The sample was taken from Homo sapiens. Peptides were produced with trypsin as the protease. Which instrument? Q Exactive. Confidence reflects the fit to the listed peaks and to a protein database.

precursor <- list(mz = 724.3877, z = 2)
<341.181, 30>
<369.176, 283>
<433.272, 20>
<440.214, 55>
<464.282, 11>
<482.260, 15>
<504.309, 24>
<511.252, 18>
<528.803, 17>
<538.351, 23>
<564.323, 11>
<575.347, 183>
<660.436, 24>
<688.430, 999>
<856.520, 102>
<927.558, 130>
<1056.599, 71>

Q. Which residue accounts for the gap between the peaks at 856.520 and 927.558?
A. Difference 71.038, in line with alanine (A) (residue mass 71.037).

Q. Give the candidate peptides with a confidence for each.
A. [TMTpro]-QAALPAAEAASSG
Reliability: 0.99
Alternative assignments: -

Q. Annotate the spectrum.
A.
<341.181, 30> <unassigned>
<369.176, 283> <int. PAAE>
<433.272, 20> <b1>
<440.214, 55> <int. PAAEA>
<464.282, 11> <unassigned>
<482.260, 15> <unassigned>
<504.309, 24> <b2>
<511.252, 18> <int. PAAEAA>
<528.803, 17> <unassigned>
<538.351, 23> <unassigned>
<564.323, 11> <unassigned>
<575.347, 183> <b3>
<660.436, 24> <a4>
<688.430, 999> <b4>
<856.520, 102> <b6>
<927.558, 130> <b7>
<1056.599, 71> <b8>

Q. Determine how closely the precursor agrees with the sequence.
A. Against the calculated m/z of 724.3892, the error is -2.1 ppm.

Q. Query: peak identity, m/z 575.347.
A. m/z 575.347 = b3; the first 3 residues (QAA), charge 1+.

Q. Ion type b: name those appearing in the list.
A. b1, b2, b3, b4, b6, b7 and b8.